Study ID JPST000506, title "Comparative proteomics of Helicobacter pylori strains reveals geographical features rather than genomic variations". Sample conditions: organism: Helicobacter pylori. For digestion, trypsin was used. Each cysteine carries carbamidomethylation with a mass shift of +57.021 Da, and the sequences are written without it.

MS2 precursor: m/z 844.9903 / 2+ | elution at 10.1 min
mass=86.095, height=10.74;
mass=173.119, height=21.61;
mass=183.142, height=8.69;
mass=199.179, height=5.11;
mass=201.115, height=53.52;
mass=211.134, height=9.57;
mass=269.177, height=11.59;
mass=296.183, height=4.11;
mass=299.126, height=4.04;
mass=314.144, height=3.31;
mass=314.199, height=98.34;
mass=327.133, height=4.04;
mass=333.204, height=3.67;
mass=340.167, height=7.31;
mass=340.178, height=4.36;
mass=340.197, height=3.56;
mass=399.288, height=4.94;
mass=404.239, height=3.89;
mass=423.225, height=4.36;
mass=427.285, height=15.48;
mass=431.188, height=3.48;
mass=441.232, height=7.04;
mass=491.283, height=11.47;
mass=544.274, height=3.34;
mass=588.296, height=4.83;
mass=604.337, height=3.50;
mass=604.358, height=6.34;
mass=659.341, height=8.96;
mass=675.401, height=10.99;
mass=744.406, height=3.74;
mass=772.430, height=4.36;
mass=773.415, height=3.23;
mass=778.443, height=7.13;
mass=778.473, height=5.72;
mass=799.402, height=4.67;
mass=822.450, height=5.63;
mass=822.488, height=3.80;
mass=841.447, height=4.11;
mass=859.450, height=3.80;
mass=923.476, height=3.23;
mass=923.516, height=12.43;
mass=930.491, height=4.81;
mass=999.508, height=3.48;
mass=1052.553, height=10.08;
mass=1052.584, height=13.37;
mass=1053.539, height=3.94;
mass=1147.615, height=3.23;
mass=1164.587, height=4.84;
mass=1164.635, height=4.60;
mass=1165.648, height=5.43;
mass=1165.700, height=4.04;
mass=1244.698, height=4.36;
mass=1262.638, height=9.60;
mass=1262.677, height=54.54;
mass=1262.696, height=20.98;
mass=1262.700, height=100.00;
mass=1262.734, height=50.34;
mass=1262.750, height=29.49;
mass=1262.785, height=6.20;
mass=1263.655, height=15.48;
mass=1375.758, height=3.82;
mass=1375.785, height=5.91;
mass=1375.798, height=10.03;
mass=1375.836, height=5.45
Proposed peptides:
  SIIIPLETFALSASVK - 99%
Theoretical neutral mass: 1687.9760 Da
Explained intensity: 27%
Neutral mass: 1687.966 Da
Peptide ends: one end was not made by the enzyme
Assignments:
86.095	imm. L/I
427.285	b4
441.232	internal PLET
491.283	y5
604.358	y6
659.341	internal PLETFA
675.401	y7
923.516	y9
1052.553	y10
1147.615	y11-H2O
1165.648	y11
1244.698	y12-H2O
1262.700	y12
1375.785	y13